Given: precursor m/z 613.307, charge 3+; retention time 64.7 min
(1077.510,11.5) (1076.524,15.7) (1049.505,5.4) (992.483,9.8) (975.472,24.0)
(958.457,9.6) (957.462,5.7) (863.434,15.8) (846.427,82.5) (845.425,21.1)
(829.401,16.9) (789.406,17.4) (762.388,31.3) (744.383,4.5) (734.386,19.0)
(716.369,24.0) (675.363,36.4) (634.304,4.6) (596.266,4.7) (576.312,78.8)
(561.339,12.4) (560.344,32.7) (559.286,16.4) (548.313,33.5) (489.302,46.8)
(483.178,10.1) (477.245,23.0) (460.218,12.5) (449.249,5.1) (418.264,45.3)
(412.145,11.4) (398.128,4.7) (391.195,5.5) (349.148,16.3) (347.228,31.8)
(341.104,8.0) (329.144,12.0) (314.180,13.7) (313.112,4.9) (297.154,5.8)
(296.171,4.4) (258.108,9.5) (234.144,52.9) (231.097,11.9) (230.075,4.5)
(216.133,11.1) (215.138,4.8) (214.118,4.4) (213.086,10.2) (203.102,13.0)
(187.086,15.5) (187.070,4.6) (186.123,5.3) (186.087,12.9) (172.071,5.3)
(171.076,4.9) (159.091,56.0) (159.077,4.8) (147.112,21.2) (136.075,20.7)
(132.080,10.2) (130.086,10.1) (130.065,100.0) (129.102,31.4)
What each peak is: y1-H2O (129.10) | y1-NH3 (130.09) | imm Y (136.08) | y1 (147.11) | int EG-CO (159.08) | imm W (159.09) | int GN (172.07) | int GQ (186.09) | b2 (186.12) | int EG (187.07) | int TE-CO (203.10) | int TE-H2O (213.09) | int AAA (214.12) | y2-H2O (216.13) | int ND (230.08) | int TE (231.10) | y2 (234.14) | int DAA (258.11) | b3-H2O (296.17) | b3-NH3 (297.15) | b3 (314.18) | int DAAA (329.14) | y3 (347.23) | int GQY (349.15) | int QYV (391.20) | y4 (418.26) | a4 (449.25) | b4-NH3 (460.22) | b4 (477.25) | y5 (489.30) | a5 (548.31) | b5-NH3 (559.29) | y6 (560.34) | b5 (576.31) | y7 (675.36) | b6-H2O (744.38) | b6 (762.39) | y8 (789.41) | y9-NH3 (829.40) | b7-H2O (845.43) | y9 (846.43) | b7 (863.43) | y10-H2O (957.46) | y10 (975.47) | b8 (992.48) | b9 (1049.51) | y11 (1076.52)
Call: KGQYVWTEGNDAAALSK
Est. probability: 99%
Lower-ranked matches: none found
Formula: C81H124N22O27; Explained intensity: 79%; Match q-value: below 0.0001; Precursor neutral mass: 1836.899 Da; Order not fixed by the main ion series: K1-G2

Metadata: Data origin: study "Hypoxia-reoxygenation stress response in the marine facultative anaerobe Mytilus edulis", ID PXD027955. Sample organism: Mytilus edulis. Conditions of this sample: material: digestive gland mitochondria; extract: phosphoprotein enrichment; treatment: normoxic control. Peptides were produced with trypsin as the protease. The spectra were recorded on Q Exactive.